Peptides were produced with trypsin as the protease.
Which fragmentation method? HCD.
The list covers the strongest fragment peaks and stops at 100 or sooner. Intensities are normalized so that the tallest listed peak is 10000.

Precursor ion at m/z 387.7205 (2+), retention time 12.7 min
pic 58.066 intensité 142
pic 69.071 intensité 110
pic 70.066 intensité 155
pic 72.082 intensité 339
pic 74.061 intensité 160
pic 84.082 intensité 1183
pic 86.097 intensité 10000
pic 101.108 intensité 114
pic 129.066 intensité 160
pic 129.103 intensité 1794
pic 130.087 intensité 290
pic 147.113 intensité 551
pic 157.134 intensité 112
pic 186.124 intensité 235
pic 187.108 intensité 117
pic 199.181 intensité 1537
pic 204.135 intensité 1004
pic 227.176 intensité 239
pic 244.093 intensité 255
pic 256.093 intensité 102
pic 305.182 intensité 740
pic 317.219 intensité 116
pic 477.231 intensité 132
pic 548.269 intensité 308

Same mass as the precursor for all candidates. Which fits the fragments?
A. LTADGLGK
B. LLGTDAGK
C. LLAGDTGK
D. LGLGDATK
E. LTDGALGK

LLAGDTGK, labeled C.

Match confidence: 0.99
Assigned peaks:
- y1, 147.113
- y2, 204.135
- y3, 305.182
- y5, 477.231
- y6, 548.269
- b2, 227.176
- y1-H2O, 129.103
- y1-NH3, 130.087
- y2-H2O, 186.124
- y2-NH3, 187.108
- a2, 199.181
- internal-AG, 129.066
- internal-AGD, 244.093
- Imm-T, 74.061
- Imm-K-NH3, 84.082
- Imm-L/I, 86.097
- Imm-K, 101.108